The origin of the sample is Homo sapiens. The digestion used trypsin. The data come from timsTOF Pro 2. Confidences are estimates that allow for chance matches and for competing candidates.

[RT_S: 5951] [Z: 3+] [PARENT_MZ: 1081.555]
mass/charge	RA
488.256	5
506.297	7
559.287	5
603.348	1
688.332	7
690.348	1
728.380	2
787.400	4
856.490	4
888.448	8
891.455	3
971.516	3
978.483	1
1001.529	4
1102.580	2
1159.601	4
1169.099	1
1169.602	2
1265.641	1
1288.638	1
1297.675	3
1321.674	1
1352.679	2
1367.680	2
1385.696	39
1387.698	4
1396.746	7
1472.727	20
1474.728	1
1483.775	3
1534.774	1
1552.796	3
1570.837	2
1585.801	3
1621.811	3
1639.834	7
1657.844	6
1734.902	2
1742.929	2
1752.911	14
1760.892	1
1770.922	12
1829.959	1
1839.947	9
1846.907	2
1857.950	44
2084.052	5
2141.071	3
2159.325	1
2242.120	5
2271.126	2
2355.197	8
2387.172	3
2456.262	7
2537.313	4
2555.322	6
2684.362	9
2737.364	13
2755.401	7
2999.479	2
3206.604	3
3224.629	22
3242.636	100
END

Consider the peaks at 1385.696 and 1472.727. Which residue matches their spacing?
The spacing comes out at 87.031. That corresponds to serine (S), residue mass 87.032.

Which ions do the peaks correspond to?
y_4 488.256
y_5 +A 559.287
y_6 +E 688.332
y_7 +V 787.400
y_8 +T 888.448
y_9 +L 1001.529
y_10 +T 1102.580
y_11 +G 1159.601
y_12 +E 1288.638
y_13 +P 1385.696
y_14 +S 1472.727
y_15 +L 1585.801
y_18 +SSS 1846.907
y_23 2387.172
y_27 2737.364
b_4 506.297
b_5 +P 603.348
b_8 +PGV 856.490
b_9 +D 971.516
b_12 +PTQ 1297.675
b_13 +V 1396.746
b_14 +S 1483.775
b_16 +SS 1657.844
b_17 +L 1770.922
b_18 +S 1857.950
b_20 +PE 2084.052
b_21 +G 2141.071
b_22 +T 2242.120
b_23 +L 2355.197
b_24 +T 2456.262
b_25 +V 2555.322
b_26 +E 2684.362
b_27 +A 2755.401
b_29 +PM[Oxidation] 2999.479
y_13-H2O 1367.680
b_15-H2O 1552.796
b_16-H2O 1639.834
b_17-H2O 1752.911
b_18-H2O 1839.947
b_23-H2O 2+ 1169.099
b_25-H2O 2537.313
a_17 1742.929
a_18 1829.959
p 3242.636
b_23-H2O 2+ 13C 1169.602

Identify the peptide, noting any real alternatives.
KYTLPPGVDPTQVSSSLSPEGTLTVEAPM[Oxidation]PK
Certainty: very high, 99%
Other possibilities: nothing close

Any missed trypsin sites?
1, namely after K1.